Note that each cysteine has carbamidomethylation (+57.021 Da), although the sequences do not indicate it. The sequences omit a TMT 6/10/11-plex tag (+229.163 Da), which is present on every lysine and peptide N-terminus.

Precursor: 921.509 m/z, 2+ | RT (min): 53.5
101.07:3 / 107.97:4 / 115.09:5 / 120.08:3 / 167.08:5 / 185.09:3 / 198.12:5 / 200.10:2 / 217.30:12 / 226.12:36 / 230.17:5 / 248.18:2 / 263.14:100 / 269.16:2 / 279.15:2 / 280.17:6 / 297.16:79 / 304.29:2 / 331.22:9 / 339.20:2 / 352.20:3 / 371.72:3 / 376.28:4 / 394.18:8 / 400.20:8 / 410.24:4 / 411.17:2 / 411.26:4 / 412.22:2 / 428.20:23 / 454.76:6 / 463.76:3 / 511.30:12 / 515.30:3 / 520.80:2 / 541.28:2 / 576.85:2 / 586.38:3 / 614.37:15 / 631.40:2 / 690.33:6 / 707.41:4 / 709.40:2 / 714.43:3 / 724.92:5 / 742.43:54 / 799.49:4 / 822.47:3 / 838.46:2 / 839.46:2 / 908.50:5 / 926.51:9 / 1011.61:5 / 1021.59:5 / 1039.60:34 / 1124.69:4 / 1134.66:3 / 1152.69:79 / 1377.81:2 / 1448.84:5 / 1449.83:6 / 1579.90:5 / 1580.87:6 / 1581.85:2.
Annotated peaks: y2 +PF (263.14) | y3 +M (394.18) | y6 +PQA (690.33) | b1 +T (331.22) | b3 +PS (515.30) | b4 +V (614.37) | b5 +Q (742.43) | b7 +PS (926.51) | b8 +L (1039.60) | b9 +L (1152.69) | b12 +PQA (1448.84) | b7-H2O (908.50) | b8-H2O (1021.59) | a4 (586.38) | a5 (714.43) | a8 (1011.61) | a9 (1124.69) | int(PS-H2O) (167.08) | int(PS) (185.09) | int(QP-CO) (198.12) | int(QA) (200.10) | int(QP) (226.12) | int(PQA) (297.16) | int(LPQ) (339.20) | int(LPQA) (410.24) | int(PSLL) (411.26) | int(PSVQ) (412.22) | int(PQAM) (428.20) | imm Q (101.07) | imm F (120.08) | whole tag (230.17) | b12 isotope (1449.83)
Assignment: TPSVQPSLLPQAMPF
Reliability: 99%
Competing matches: nothing close
Molecular formula: C82[13C]4H137N18[15N]O23S
Calculated monoisotopic mass: 1840.9960 Da
Cleavages seen: 9 of 14
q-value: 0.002
Protein: Nucleoporin 214 (Nup214, D4ACK1)
Protein positions: 1090-1104
Specificity: one end was not made by the enzyme
Residues whose order the peaks leave open: P2-S3, P6-S7, P10-A12, P14-F15

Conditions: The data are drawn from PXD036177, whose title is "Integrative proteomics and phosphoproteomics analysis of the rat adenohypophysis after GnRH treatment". Organism of origin: Rattus norvegicus. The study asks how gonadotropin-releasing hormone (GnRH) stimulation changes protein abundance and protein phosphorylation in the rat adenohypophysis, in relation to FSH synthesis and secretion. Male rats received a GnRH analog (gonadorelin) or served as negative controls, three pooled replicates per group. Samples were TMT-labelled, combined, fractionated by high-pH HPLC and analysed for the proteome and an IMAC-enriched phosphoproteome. Recorded for this sample: material: adenohypophysis; multiplexed conditions: negative control and GnRH (gonadorelin) treated. The proteins underwent trypsin digestion. Run on Q Exactive HF, fragmented with HCD.